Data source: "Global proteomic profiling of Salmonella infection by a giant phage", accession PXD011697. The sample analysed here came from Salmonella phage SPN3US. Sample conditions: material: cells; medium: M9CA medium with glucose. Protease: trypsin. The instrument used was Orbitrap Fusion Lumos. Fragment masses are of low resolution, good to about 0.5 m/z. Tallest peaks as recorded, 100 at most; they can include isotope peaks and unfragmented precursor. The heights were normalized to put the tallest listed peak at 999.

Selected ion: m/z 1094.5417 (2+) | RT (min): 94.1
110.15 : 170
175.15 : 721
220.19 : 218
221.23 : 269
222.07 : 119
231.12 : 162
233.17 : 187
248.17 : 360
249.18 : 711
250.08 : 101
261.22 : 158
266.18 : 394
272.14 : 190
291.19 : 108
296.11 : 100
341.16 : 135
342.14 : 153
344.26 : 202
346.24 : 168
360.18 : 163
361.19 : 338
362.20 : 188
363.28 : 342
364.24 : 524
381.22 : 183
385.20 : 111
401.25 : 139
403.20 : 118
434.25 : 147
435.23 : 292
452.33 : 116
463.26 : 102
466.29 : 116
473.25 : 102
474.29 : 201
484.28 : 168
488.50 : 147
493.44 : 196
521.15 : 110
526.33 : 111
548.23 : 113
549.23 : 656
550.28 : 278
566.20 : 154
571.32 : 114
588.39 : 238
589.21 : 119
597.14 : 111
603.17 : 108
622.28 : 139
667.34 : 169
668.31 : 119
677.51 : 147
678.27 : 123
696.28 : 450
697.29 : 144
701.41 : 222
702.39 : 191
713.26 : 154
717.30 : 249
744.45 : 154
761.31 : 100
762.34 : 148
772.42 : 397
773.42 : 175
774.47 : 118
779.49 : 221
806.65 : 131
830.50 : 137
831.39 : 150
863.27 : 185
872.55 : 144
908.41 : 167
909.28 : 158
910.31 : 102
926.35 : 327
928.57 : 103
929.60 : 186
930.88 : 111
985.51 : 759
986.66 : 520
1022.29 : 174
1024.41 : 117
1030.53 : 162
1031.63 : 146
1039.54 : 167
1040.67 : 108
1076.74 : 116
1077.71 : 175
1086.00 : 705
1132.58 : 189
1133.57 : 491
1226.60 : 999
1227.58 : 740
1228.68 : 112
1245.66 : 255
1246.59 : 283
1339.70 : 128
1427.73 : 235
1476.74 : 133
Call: QHDANFTELFGGVAGGLIADR 0.99
PTMs: none
Calculated mass: 2187.0709 Da
Backbone bonds with an ion: 15 of 20
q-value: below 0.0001
From protein: Uncharacterized protein (SPN3US_0252, G5DEZ5)
Protein positions: 65-85
Protein's organism: Salmonella phage
Peak annotations: y1 = 175.15; y3 = 361.19; y4 = 474.29; y7 = 701.41; y8 = 772.42; y10 = 928.57; y11 = 985.51; y11(2+) = 493.44; y12 = 1132.58; y13 = 1245.66; y20(2+) = 1030.53; b2 = 266.18; b3 = 381.22; b4 = 452.33; b5 = 566.20; b6 = 713.26; y2-H2O = 272.14; b2-H2O = 248.17; b2-NH3 = 249.18; b4-H2O = 434.25; b4-NH3 = 435.23; b5-H2O = 548.23; b5-NH3 = 549.23; b6-NH3 = 696.28; b8-NH3 = 926.35; b9-NH3 = 1039.54; precursor-H2O(2+) = 1086.00; imm. H = 110.15; b5-NH3 13C = 550.28; b6-NH3 13C = 697.29; y8 13C = 773.42; y11 13C = 986.66; b9-NH3 13C = 1040.67